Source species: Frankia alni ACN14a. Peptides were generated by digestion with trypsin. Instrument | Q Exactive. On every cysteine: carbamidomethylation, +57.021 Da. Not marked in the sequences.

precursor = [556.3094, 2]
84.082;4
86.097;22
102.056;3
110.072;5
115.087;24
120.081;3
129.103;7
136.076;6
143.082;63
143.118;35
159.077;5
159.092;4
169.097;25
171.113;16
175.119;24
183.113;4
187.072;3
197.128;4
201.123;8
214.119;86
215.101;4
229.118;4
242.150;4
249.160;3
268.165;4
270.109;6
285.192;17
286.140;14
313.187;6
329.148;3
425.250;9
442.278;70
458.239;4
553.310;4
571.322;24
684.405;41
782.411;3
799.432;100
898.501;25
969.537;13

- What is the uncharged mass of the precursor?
  Using (m/z − 1.00728) × 2, the mass is 1110.604 Da.

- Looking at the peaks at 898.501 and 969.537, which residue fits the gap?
  The separation is 71.036, consistent with alanine (A) at residue mass 71.037.

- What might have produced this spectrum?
  AAAVDLEPAVR
Estimated probability: 99%

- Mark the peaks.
  immonium L/I at 86.10, immonium E at 102.06, a2 at 115.09, b2 at 143.08, int(AV-CO) at 143.12, int(PA) at 169.10, int(AV) at 171.11, y1 at 175.12, int(DL-CO) at 201.12, b3 at 214.12, int(VD) at 215.10, int(DL) at 229.12, int(AAV) at 242.15, int(PAV) at 268.17, a4 at 285.19, int(AVD) at 286.14, b4 at 313.19, y4-NH3 at 425.25, y4 at 442.28, y5-H2O at 553.31, y5 at 571.32, y6 at 684.41, y7-NH3 at 782.41, y7 at 799.43, y8 at 898.50, y9 at 969.54

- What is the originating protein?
  DUF1704 domain-containing protein (FRAAL5442, Q0REN3), residues 151 to 161.

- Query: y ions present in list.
  y1, y4, y5, y6, y7, y8 and y9.